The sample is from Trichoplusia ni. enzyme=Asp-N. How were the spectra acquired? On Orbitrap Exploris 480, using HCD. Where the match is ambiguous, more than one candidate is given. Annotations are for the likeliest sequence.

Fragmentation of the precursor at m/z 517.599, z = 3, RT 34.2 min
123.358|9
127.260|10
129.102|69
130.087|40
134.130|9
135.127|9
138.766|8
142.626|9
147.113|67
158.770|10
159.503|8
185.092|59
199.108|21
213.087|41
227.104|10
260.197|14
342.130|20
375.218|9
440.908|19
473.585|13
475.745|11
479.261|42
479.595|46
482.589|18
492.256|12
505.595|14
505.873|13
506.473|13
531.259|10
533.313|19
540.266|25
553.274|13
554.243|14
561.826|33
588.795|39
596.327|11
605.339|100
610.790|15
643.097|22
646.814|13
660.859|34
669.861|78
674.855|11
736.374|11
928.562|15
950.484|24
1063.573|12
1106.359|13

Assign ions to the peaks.
147.113 -> y1 | 260.197 -> y2 | 928.562 -> y8 | 533.313 -> y9^2+ | 561.826 -> y10^2+ | 605.339 -> y11^2+ | 669.861 -> y12^2+ | 479.261 -> y13^3+ | 213.087 -> b2 | 342.130 -> b3 | 554.243 -> b10^2+ | 610.790 -> b11^2+ | 129.102 -> y1-H2O | 130.087 -> y1-NH3 | 660.859 -> y12-H2O^2+ | 185.092 -> a2 | 199.108 -> int PE-CO | 227.104 -> int PE | 479.595 -> y13^3+ isotope

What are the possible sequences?
DPESGHQERALALK
Match probability: 90%